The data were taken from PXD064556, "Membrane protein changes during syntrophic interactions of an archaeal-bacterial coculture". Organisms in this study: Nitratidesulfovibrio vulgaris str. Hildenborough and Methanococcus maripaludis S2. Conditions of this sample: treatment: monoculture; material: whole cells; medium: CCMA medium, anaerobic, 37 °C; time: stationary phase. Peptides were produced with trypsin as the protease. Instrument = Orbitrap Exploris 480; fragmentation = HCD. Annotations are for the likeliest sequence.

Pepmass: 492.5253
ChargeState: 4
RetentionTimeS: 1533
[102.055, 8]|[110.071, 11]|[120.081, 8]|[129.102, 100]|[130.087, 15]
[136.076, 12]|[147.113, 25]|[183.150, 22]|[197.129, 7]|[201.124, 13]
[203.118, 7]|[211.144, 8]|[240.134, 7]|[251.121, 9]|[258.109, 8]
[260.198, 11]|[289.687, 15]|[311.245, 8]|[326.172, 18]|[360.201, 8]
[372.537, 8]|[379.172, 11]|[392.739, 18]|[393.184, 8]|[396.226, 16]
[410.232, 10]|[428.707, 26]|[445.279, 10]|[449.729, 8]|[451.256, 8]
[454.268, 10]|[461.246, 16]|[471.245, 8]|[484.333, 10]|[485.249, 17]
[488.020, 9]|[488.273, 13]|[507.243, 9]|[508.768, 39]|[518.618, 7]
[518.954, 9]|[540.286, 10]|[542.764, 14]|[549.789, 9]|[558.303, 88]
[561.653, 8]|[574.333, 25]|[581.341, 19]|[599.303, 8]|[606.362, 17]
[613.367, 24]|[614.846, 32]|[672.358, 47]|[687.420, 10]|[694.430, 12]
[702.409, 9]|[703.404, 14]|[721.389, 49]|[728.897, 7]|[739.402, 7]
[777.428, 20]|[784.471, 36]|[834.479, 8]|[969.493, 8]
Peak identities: 102.055 is a1, 110.071 is Imm-H, 129.102 is y1-H2O, 130.087 is y1-NH3, 136.076 is Imm-Y, 147.113 is y1, 183.150 is internal PI-CO, 211.144 is internal PI, 260.198 is y2, 326.172 is internal PID, 372.537 is y9+++, 396.226 is b4-H2O, 410.232 is y10+++, 445.279 is y4, 451.256 is y7++, 454.268 is internal KPID, 488.020 is parent-H2O++++, 488.273 is parent-NH3++++, 508.768 is y8++, 518.618 is y13+++, 518.954 is y13+++ M+1, 549.789 is y9-NH3++, 558.303 is y9++, 606.362 is b6-H2O, 614.846 is y10++, 672.358 is y11++, 721.389 is b7-H2O, 728.897 is y12++, 739.402 is b7, 777.428 is y13++, 834.479 is b8-H2O
Likeliest peptide: EGVKPIDIVDRYHNAIK
ID confidence: 99%
Elemental formula: C88H143N25O26
Precursor neutral mass: 1966.072 Da
Order not fixed by the main ion series: E1-K4, R11-H13, N14-A15
Further peaks fit a co-eluting peptide: GKQAPVIPLITGQR (3+), giving 360.201 is y3, 461.246 is y4, 574.333 is y5, 581.341 is b6, 687.420 is y6, 694.430 is b7, 784.471 is y7